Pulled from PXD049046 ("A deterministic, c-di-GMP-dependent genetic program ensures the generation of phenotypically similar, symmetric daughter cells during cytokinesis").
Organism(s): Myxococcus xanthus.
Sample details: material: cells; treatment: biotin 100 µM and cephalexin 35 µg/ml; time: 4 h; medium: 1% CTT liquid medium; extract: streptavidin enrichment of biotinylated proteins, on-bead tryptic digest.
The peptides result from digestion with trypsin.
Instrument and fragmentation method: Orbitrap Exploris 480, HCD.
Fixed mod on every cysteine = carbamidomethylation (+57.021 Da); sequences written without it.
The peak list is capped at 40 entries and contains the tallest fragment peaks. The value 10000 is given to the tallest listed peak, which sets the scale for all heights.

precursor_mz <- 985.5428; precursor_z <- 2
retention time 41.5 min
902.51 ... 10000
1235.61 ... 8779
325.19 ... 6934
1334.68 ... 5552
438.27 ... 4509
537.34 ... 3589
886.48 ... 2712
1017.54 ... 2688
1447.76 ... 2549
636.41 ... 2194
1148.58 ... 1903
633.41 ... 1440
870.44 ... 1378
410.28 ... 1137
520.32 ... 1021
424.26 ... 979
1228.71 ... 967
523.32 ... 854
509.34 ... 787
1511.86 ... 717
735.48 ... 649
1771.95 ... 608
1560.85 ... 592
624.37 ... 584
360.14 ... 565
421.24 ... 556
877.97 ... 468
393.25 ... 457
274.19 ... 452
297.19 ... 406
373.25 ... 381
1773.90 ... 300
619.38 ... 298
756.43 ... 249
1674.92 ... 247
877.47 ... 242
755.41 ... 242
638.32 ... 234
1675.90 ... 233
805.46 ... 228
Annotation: 274.19 (y2), 373.25 (y3), 633.41 (y5), 805.46 (y7), 902.51 (y8), 1017.54 (y9), 1148.58 (y10), 1235.61 (y11), 1334.68 (y12), 1447.76 (y13), 1560.85 (y14), 1771.95 (y16), 886.48 (y16^2), 523.32 (b5), 636.41 (b6), 735.48 (b7), 877.47 (y16-H2O^2), 877.97 (y16-NH3^2), 619.38 (b6-NH3), 325.19 (int PNL), 424.26 (int VPNL), 438.27 (int PNLL), 537.34 (int PNLLV), 624.37 (int PNLLVS)
Proposed peptides:
* VVPNLLVSMDPGDLFVVR, very high
Modifications: none | Elemental formula: C90H148N22O25S | Calculated monoisotopic mass: 1969.0707 Da | Precursor error: +0.2 ppm | Bond coverage: 12 of 17 | Source protein: carbonic anhydrase (cynT, Q1D328) | Protein positions: 44-61 | Neutral mass: 1969.071 Da | Order not fixed by the main ion series: P3-N4, G12-D13, L14-F15, V17-R18